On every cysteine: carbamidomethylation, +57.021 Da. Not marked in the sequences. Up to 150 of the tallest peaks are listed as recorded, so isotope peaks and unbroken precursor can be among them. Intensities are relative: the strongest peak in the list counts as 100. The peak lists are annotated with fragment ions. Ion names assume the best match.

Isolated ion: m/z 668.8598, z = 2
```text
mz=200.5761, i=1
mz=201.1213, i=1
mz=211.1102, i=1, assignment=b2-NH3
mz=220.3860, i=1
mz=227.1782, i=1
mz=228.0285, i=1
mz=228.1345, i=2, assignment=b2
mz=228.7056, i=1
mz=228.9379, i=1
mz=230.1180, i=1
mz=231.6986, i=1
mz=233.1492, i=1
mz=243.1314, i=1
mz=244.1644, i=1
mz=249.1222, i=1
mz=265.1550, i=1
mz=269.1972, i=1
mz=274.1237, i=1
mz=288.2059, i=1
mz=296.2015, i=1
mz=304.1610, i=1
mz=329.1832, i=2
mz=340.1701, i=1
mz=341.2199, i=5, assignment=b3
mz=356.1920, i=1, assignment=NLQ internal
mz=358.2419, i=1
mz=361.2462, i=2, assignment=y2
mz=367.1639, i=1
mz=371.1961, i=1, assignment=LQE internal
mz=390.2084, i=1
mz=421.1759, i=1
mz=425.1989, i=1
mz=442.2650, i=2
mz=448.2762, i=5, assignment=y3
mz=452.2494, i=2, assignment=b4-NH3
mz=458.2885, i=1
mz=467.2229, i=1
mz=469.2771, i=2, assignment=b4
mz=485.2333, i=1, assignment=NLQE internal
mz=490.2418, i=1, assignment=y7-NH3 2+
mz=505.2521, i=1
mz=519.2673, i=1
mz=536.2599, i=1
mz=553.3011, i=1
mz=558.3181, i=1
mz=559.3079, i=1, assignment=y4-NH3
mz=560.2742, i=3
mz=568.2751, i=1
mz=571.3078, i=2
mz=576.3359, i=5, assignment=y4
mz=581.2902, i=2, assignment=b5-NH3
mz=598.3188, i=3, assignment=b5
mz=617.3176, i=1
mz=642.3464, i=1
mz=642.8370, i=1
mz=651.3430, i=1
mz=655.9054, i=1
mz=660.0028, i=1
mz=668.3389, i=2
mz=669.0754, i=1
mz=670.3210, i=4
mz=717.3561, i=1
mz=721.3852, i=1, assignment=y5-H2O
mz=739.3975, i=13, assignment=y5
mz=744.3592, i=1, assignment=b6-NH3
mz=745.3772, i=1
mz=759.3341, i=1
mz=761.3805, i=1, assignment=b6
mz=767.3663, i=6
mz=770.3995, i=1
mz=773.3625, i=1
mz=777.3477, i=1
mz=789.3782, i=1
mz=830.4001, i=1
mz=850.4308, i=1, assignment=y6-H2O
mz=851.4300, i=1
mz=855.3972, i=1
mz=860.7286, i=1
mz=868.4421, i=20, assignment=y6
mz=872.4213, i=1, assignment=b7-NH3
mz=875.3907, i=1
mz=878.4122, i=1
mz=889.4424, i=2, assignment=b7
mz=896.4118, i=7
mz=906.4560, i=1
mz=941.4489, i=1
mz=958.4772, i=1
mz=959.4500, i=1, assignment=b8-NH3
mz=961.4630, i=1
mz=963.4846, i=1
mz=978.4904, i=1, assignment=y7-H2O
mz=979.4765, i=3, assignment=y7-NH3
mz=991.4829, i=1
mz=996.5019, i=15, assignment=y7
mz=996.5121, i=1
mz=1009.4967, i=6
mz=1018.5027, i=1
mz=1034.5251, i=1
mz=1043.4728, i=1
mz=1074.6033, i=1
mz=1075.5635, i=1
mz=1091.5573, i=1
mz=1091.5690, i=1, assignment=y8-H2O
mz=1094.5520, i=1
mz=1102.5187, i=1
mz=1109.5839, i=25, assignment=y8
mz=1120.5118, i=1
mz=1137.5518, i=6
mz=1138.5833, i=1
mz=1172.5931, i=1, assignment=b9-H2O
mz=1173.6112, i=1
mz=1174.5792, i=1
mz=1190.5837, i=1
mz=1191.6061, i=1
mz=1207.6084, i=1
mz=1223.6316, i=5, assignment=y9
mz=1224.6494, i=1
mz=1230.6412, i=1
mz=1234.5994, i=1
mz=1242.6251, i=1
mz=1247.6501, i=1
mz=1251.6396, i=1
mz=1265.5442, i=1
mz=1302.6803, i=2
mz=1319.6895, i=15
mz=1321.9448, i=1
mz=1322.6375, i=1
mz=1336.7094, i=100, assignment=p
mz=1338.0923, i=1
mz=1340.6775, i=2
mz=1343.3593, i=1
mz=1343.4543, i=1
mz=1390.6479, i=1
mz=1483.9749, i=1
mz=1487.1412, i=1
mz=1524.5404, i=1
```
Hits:
- LNLQEYQSK[hydroxyisobutyryl]K, strong, 90%
PTMs: hydroxyisobutyrylation on K9
Formula: C59H97N15O20
Monoisotopic mass: 1335.7034 Da
Mass error: +1.2 ppm
Protein match: Succinate--CoA ligase [GDP-forming] subunit beta, mitochondrial (Suclg2, Q9Z2I8)
Species: Mus musculus
Neutral mass: 1335.705 Da
Residues the ladder does not order: K9-K10

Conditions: Species sampled: Mus musculus. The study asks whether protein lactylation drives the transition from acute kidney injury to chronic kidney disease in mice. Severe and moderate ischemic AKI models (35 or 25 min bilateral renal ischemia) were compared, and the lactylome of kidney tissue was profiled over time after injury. The sample: material: kidney. Enzyme used for proteolysis: trypsin. Mass spectrometer: timsTOF Pro. Peaks come from MaxQuant's processed lists, in which most multiply charged fragments are given as 1+.